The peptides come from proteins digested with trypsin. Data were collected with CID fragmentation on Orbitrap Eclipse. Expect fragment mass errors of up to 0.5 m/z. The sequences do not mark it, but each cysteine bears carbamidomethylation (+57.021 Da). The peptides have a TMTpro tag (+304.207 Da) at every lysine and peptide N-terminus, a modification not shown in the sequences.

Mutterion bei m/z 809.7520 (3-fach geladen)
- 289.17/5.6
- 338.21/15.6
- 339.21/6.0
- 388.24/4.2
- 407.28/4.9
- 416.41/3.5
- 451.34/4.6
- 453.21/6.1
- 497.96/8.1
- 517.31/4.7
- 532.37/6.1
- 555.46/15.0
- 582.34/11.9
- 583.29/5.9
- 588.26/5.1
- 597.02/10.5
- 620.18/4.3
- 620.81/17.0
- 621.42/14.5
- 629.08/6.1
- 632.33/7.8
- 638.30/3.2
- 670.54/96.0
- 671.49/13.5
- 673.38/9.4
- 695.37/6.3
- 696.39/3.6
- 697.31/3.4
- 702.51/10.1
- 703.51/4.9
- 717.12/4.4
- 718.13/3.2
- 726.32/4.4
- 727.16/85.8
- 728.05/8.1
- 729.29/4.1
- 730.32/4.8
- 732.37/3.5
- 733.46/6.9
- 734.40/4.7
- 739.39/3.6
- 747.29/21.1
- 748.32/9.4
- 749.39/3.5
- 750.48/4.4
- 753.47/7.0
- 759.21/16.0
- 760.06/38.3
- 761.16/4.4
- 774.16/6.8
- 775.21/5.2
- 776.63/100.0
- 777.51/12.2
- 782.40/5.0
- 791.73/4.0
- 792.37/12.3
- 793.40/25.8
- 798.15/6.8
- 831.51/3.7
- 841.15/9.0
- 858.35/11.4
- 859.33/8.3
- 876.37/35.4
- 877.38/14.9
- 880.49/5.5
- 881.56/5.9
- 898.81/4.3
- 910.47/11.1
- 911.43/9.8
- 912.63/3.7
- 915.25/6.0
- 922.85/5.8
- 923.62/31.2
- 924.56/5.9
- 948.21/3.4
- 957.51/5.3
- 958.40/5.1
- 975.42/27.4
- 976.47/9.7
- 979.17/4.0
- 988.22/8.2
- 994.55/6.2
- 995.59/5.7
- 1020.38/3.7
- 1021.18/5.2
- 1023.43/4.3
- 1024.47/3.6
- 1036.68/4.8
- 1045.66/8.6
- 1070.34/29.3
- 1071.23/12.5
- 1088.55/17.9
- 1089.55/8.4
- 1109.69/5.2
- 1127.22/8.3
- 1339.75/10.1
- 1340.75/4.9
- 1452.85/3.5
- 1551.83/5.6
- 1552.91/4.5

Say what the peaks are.
289.17 y2
388.24 y3
517.31 y4
632.33 y5
747.29 y6
876.37 y7
975.42 y8
1088.55 y9
673.38 b4
831.51 b6
994.55 b7
497.96 b7^2
1109.69 b8
555.46 b8^2
620.81 b9^2
1339.75 b10
670.54 b10^2
1452.85 b11
727.16 b11^2
1551.83 b12
776.63 b12^2
841.15 b13^2
1070.34 b17^2
1127.22 b18^2
730.32 y6-NH3
858.35 y7-H2O
957.51 y8-H2O
532.37 a3
748.32 y6 iso1
877.38 y7 iso1
976.47 y8 iso1
1089.55 y9 iso1
1340.75 b10 iso1
1552.91 b12 iso1

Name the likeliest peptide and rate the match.
IAALSAYDMVLVEDDEVNR [0.99]